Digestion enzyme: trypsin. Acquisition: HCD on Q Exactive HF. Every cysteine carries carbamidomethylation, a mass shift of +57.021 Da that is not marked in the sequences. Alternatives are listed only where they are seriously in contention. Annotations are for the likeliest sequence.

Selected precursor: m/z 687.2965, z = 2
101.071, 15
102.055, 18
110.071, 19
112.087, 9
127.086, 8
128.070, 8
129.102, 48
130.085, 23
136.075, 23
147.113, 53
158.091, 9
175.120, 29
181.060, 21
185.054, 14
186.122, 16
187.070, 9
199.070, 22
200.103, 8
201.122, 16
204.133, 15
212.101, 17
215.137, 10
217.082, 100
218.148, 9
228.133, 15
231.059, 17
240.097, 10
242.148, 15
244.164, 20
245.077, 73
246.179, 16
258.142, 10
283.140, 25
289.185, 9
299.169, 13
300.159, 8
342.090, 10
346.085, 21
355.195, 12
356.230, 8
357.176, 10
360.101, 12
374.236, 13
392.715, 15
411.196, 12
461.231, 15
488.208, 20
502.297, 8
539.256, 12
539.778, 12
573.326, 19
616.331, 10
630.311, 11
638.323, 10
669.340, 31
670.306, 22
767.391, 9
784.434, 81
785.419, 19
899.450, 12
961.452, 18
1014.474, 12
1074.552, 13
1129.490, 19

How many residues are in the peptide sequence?
Peptide length = 12 residues.

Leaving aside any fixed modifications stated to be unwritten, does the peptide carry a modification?
Modifications to report: none.

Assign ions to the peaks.
147.113 y1 | 246.179 y2 | 374.236 y3 | 502.297 y4 | 573.326 y5 | 784.434 y7 | 392.715 y7 2+ | 899.450 y8 | 1014.474 y9 | 1129.490 y10 | 245.077 b2 | 360.101 b3 | 129.102 y1-H2O | 130.085 y1-NH3 | 767.391 y7-NH3 | 342.090 b3-H2O | 217.082 a2 | 283.140 int. PNA | 346.085 int. DDD | 411.196 int. PNAQ | 539.256 int. PNAQQ | 638.323 int. PNAQQV | 101.071 imm Q | 102.055 imm E

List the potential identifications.
DEDDDPNAQQVK, 99%

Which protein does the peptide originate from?
Striatin N-terminal domain-containing protein (cash-1, A0A486WY88, Caenorhabditis elegans), residues 340 to 351.